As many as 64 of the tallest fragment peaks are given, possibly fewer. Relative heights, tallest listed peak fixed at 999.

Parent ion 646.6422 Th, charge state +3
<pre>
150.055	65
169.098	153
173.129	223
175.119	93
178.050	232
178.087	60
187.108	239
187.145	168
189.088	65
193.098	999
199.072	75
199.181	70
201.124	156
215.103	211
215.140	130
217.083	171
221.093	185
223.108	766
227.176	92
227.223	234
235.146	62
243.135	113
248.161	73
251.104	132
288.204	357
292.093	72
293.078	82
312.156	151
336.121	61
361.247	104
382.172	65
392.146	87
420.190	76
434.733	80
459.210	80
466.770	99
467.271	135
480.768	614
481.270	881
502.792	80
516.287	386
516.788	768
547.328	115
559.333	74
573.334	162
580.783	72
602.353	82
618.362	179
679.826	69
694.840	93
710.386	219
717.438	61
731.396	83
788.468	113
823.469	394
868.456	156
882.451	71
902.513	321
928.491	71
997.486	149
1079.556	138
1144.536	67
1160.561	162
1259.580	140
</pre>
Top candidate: GYDTLEVYEHELENVK (confident)
Modified residues: none
Mass error: -0.3 ppm
Intensity explained: 17%
Bonds covered: 7 of 15
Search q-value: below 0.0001
Organism: Danio rerio
Precursor neutral mass: 1936.905 Da
Peak identities:
* 193.10 = a2
* 221.09 = b2
* 1160.56 = y9
* 868.46 = y7
* 694.84 = y11++
* 731.40 = y6
* 602.35 = y5
* 434.73 = y7++
* 580.78 = y9++
* 336.12 = b3

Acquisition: Organism(s): Danio rerio. Cleavage enzyme: trypsin. Note that fragmentation was by HCD.